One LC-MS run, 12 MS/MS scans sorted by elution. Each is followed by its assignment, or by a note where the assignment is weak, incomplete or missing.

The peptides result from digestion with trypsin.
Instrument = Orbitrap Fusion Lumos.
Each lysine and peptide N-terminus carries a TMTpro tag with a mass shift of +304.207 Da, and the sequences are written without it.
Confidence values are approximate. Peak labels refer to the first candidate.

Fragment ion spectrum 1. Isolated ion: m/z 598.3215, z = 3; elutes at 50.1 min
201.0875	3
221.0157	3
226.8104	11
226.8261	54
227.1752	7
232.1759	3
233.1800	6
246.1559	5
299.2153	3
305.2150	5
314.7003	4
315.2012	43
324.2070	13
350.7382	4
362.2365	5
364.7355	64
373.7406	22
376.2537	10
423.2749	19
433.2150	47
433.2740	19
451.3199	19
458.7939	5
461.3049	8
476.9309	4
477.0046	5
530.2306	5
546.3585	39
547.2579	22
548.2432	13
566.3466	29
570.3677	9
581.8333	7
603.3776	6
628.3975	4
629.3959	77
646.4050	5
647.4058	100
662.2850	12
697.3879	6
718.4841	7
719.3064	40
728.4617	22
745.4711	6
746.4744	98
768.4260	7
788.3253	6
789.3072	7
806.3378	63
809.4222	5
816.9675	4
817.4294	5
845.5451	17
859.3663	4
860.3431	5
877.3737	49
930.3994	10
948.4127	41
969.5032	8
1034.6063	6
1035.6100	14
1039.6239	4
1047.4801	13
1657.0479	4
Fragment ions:
ion	m/z
y4	433.2150
y5 +N[Deamidated]	548.2432
y6 +N	662.2850
y7 +G	719.3064
y8 +S	806.3378
y9 +A	877.3737
y10 +A	948.4127
y11 +V	1047.4801
b1 +A	376.2537
b2 +G	433.2740
b3 +I	546.3585
b4 +T	647.4058
b5 +V	746.4744
b6 +V	845.5451
y5-H2O	530.2306
y8-H2O	788.3253
y8-NH3	789.3072
y9-H2O	859.3663
y9-NH3	860.3431
y10-H2O	930.3994
b4-H2O	629.3959
b5-H2O	728.4617
whole tag	305.2150
Proposed sequence: AGITVVAASGNN[Deamidated]GSNR (moderate, 75%); AGITVVAASGN[Deamidated]NGSNR (very weak, 15%)
Species: Bdellovibrio bacteriovorus

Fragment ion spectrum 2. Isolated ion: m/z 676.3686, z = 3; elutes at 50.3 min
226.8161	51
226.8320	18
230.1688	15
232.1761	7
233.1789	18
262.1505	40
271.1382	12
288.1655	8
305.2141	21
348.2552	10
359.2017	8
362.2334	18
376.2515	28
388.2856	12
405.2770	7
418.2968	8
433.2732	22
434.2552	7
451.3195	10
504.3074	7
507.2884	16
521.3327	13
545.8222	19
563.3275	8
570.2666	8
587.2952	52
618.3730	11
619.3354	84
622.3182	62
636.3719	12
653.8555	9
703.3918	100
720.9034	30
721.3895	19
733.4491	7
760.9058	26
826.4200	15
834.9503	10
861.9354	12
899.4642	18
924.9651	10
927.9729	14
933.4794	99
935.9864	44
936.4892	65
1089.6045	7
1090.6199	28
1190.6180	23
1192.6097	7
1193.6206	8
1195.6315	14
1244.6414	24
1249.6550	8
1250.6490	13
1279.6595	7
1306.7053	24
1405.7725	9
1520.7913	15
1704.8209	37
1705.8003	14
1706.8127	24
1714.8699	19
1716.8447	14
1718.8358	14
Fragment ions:
ion	m/z
y2 +P[Oxidation]R	288.1655
y3 +A	359.2017
y5 +PM	587.2952
y7 +AK	1090.6199
y7^2	545.8222
y9 +SE	1306.7053
y9^2	653.8555
y10 +V	1405.7725
y10^2	703.3918
y11 +N[Deamidated]	1520.7913
y11^2	760.9058
y12^2 +M	826.4200
b1 +A	376.2515
b2 +M	507.2884
b3 +N[Deamidated]	622.3182
b4 +V	721.3895
b8^2	720.9034
b10^2 +PM	834.9503
y2-NH3	271.1382
y5-NH3	570.2666
a1	348.2552
whole tag	305.2141
Proposed sequence: AMN[Deamidated]VSEAKPMAP[Oxidation]R (very strong, 99%)
Modified residues: deamidation on N3 and oxidation on P12 | Formula: C74[13C]14H149N19[15N]4O26S2 | Species: Bdellovibrio bacteriovorus

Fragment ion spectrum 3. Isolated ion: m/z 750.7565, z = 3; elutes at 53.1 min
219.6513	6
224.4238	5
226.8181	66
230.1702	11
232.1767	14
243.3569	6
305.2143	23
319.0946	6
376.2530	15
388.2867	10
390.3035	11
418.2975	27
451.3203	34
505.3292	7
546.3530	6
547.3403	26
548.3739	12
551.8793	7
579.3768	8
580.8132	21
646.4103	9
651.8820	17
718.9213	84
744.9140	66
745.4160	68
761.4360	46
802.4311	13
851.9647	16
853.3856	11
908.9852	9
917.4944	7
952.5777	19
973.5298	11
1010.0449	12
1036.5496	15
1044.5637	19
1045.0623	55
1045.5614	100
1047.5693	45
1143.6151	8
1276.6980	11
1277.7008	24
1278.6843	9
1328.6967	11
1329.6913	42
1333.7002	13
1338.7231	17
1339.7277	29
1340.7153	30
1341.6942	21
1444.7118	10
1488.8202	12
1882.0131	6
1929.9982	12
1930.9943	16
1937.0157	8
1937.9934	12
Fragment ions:
ion	m/z
y1 +K	451.3203
y2 +Q	579.3768
y5 +PLY	952.5777
y8^2 +GRH	651.8820
y10 +GE	1488.8202
y10^2	744.9140
y11^2 +N[Deamidated]	802.4311
y12^2 +V	851.9647
b1 +I	418.2975
b2 +E	547.3403
b3 +V	646.4103
b4 +N[Deamidated]	761.4360
b8^2	580.8132
a1	390.3035
whole tag	305.2143
y10^2 M+1	745.4160
Proposed sequence: IEVN[Deamidated]GEGRHPLYQK picked at isotope +1 (strong, 90%)
Modified residues: deamidation on N4 | Formula: C88[13C]14H163N23[15N]4O29

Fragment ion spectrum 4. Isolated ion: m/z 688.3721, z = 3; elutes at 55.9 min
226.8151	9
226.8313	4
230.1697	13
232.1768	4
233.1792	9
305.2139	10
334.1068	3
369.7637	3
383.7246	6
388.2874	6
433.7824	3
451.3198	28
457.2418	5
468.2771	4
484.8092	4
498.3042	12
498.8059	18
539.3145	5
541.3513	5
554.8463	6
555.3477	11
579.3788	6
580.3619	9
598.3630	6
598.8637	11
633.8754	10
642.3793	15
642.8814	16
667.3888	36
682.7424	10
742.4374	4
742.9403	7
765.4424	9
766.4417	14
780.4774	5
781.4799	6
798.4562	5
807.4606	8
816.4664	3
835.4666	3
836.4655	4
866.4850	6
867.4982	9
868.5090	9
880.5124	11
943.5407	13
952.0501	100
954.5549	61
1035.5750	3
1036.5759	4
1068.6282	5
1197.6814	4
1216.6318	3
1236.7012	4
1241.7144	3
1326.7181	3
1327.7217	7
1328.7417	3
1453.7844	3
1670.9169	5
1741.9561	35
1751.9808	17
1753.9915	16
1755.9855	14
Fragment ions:
ion	m/z
y1 +K	451.3198
y2 +Q[Deamidated]	580.3619
b1 +Y	468.2771
b2 +A	539.3145
b4 +QV	766.4417
whole tag	305.2139
Proposed sequence: YAQVM[Oxidation]ADVIGDQ[Deamidated]K (very weak, 25%); YAQVM[Oxidation]ADVIGDQK picked at isotope +1 (very weak, 5%)

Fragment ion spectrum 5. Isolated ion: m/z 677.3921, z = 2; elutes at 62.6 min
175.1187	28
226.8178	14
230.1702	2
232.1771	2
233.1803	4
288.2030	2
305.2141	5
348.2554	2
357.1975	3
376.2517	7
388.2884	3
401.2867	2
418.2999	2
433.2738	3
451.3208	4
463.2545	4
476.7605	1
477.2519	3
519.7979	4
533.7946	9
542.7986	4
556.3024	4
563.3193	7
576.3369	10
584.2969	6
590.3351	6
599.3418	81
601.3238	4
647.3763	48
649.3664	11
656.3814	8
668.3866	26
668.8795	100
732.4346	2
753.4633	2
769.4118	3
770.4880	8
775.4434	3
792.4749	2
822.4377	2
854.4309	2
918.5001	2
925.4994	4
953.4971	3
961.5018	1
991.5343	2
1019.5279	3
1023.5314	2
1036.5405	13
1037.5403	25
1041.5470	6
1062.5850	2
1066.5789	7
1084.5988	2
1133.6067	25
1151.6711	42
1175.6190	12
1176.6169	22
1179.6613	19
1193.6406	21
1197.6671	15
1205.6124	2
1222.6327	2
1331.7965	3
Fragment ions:
ion	m/z
y1 +R	175.1187
y2 +L	288.2030
y3 +L	401.2867
y7	770.4880
b1 +A	376.2517
b2 +G	433.2738
b3 +E[Cation:Na]	584.2969
b6 +NVG	854.4309
b7 +V	953.4971
b8 +L	1066.5789
b9 +L	1179.6613
y7-NH3	753.4633
y9-NH3	961.5018
a1	348.2554
a3	556.3024
a7	925.4994
a9	1151.6711
precursor-H2O^2	668.3866
precursor-NH3^2	668.8795
whole tag	305.2141
Proposed sequence: AGENVGVLLR with a sodium ion in place of a proton (+21.982 Da); the site is not settled (strong, 90%)

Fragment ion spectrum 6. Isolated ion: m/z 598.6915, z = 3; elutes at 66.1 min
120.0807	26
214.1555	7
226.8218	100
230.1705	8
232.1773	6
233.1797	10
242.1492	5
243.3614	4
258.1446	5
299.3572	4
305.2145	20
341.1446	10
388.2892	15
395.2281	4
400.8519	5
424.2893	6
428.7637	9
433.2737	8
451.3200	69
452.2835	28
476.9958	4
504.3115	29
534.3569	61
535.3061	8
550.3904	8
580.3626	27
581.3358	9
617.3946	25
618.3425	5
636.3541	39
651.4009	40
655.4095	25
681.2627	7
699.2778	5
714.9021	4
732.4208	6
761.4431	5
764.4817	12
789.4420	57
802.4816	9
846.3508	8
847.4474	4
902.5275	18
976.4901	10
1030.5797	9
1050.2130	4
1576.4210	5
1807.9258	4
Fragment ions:
ion	m/z
y1 +K	451.3200
y2 +E	580.3626
y3 +A	651.4009
y4 +I	764.4817
b2 +GA	433.2737
b3 +A	504.3115
b4 +L	617.3946
b5 +N[Deamidated]	732.4208
b6 +G	789.4420
b7 +I	902.5275
b8 +Q	1030.5797
a6	761.4431
whole tag	305.2145
Proposed sequence: GAALN[Deamidated]GIQIAEK (very strong, 99%)
Modified residues: deamidation on N5 | Formula: C67[13C]14H138N16[15N]4O24 | Species: Bdellovibrio bacteriovorus

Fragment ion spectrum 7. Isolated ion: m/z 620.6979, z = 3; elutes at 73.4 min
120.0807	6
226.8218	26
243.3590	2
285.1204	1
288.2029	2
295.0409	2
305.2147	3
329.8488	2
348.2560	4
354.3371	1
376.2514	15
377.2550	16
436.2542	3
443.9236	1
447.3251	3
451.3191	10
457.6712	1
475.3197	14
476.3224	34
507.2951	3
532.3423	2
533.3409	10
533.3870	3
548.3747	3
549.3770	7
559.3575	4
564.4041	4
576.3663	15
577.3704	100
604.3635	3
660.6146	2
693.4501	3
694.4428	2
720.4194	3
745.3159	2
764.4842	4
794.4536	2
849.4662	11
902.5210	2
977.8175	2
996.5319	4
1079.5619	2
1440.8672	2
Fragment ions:
ion	m/z
y1 +K	451.3191
y2 +I	564.4041
y3 +E	693.4501
y4 +A	764.4842
b3 +VTA	576.3663
b5 +SG	720.4194
b6 +E	849.4662
b7 +F	996.5319
a3	548.3747
Imm-F	120.0807
whole tag	305.2147
a3 M+1	549.3770
b3 M+1	577.3704
Proposed sequence: VTASGEFVAEIK picked at isotope +1 (very strong, 98%)
Modified residues: only the fixed ones | Formula: C72[13C]14H141N15[15N]4O25 | Species: Bdellovibrio bacteriovorus

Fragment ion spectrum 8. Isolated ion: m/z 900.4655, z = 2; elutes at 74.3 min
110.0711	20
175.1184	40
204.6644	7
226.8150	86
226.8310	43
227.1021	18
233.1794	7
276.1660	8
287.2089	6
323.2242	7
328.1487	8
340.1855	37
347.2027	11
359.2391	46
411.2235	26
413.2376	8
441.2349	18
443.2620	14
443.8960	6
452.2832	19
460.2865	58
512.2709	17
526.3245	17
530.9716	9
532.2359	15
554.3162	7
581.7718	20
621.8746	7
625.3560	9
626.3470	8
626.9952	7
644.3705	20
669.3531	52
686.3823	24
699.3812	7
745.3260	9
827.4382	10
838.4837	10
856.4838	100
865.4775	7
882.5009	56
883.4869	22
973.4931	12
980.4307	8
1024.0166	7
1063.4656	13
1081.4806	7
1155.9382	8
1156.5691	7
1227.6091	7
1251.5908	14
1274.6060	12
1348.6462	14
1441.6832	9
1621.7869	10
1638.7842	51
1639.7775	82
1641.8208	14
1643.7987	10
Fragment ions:
ion	m/z
y1 +R	175.1184
y3 +IA	359.2391
y6 +AVD	644.3705
y9 +AEE	973.4931
y12 +GW[Trp->Kynurenin]Q	1348.6462
b1 +F	452.2832
b3 +GW[Trp->Kynurenin]	699.3812
b4 +Q	827.4382
b7 +AEE	1156.5691
b8 +A	1227.6091
b10 +VD	1441.6832
y11-NH3	1274.6060
Proposed sequence: FGW[Trp->Kynurenin]QAEEAVDIAR (strong, 90%)
Modified residues: oxidation to kynurenine on W3 | Formula: C74[13C]7H123N19[15N]2O25

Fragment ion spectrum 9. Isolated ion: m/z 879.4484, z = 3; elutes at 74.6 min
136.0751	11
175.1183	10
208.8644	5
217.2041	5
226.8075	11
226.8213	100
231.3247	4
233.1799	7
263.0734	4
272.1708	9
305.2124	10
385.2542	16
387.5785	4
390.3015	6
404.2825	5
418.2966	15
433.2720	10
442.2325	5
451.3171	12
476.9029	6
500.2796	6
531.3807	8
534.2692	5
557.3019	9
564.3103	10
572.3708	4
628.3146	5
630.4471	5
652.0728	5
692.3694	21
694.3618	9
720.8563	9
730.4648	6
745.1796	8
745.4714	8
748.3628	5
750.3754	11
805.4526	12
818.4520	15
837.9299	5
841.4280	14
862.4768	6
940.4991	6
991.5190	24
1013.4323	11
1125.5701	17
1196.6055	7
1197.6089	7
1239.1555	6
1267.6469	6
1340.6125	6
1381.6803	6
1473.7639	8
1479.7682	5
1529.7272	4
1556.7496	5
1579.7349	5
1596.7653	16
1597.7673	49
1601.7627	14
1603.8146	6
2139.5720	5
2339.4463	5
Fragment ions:
ion	m/z
y1 +R	175.1183
y2 +P	272.1708
y3 +I	385.2542
y4 +D	500.2796
y5 +G	557.3019
y6 +H	694.3618
y7 +F	841.4280
y8 +V	940.4991
y10 +GQ	1125.5701
y11 +A	1196.6055
y12 +A	1267.6469
y13 +N	1381.6803
b1 +Q	433.2720
b2 +M	564.3103
b3 +Q	692.3694
b4 +I	805.4526
b5 +G	862.4768
b6 +E	991.5190
Imm-Y	136.0751
whole tag	305.2124
y11 M+1	1197.6089
Proposed sequence: QMQIGEYTNAAGQVFHGDIPR (very strong, 99%)
Modified residues: only the fixed ones | Formula: C109[13C]7H179N31[15N]2O35S | Specificity: one end was not made by the enzyme

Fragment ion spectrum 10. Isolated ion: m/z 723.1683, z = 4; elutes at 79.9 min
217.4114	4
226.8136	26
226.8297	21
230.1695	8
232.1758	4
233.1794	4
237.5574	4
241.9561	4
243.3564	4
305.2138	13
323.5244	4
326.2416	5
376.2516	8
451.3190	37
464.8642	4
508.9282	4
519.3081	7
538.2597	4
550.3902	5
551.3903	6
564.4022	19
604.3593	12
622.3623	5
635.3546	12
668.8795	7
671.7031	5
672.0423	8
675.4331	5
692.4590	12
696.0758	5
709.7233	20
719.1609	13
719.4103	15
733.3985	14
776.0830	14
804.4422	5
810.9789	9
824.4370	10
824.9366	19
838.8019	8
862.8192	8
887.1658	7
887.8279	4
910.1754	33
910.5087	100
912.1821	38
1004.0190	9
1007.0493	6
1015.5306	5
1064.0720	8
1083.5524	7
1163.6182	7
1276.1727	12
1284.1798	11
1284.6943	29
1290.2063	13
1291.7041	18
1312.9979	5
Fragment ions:
ion	m/z
y1 +K	451.3190
y2 +L	564.4022
y3 +Q	692.4590
y9^2	635.3546
y14^3	696.0758
y18^3	838.8019
b1 +A	376.2516
b3 +LD	604.3593
b4 +E	733.3985
b5 +A	804.4422
b10^2	810.9789
b14^2	1007.0493
b15^2 +N	1064.0720
b17^2 +AQ	1163.6182
y3-NH3	675.4331
whole tag	305.2138
Proposed sequence: ALDEALVKGDEAAVNAQLK and a sodium ion in place of a proton (+21.982 Da), position not fixed by the fragments (strong, 90%)
Species: Bdellovibrio bacteriovorus

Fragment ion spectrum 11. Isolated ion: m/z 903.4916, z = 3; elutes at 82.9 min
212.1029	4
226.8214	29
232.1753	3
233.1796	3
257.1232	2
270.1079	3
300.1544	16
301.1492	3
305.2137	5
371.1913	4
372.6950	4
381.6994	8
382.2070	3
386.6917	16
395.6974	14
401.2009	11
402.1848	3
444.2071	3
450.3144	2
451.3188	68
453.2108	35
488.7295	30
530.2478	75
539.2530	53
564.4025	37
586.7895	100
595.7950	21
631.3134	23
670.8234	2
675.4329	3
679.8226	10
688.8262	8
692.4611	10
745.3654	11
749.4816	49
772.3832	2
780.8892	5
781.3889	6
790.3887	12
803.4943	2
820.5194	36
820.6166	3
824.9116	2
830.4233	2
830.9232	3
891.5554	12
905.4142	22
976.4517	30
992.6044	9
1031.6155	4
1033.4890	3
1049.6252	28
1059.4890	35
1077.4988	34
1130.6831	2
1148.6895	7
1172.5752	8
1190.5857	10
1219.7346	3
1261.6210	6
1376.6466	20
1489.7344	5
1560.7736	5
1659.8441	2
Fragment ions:
ion	m/z
y1 +K	451.3188
y2 +I	564.4025
y3 +Q	692.4611
y4 +G	749.4816
y5 +A	820.5194
y6 +A	891.5554
y7 +T	992.6044
y8 +G	1049.6252
y9 +V	1148.6895
y10 +A	1219.7346
b5	790.3887
b6 +D	905.4142
b7 +A	976.4517
b8 +T	1077.4988
b9 +I	1190.5857
b10 +A	1261.6210
b11 +D	1376.6466
b12 +L	1489.7344
b13 +A	1560.7736
b14 +V	1659.8441
y3-NH3	675.4329
y5-NH3	803.4943
y8-H2O	1031.6155
y9-H2O	1130.6831
b5-H2O	772.3832
b8-H2O	1059.4890
b9-H2O	1172.5752
int. AGQ	257.1232
int. GET[Dehydrated]	270.1079
int. IAD	300.1544
int. GTAA	301.1492
int. ADLA	371.1913
int. DATI	401.2009
whole tag	305.2137
Proposed sequence: SGET[Dehydrated]EDATIADLAVGTAAGQIK (very weak, 30%); S[Dehydrated]GETEDATIADLAVGTAAGQIK (very weak, 25%); SGE[Dehydrated]TEDATIADLAVGTAAGQIK (very weak, 15%); SGETE[Dehydrated]DATIADLAVGTAAGQIK (very weak, 15%)

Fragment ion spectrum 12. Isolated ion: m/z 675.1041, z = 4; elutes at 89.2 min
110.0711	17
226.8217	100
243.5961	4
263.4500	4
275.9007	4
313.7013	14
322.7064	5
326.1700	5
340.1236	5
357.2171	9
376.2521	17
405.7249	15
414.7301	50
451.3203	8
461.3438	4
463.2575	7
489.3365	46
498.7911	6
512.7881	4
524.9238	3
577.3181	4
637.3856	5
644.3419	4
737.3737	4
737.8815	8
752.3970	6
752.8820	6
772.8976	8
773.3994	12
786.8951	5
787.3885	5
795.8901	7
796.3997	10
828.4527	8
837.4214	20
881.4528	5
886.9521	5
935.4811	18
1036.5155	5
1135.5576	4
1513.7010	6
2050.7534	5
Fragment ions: none
Proposed sequence: not identified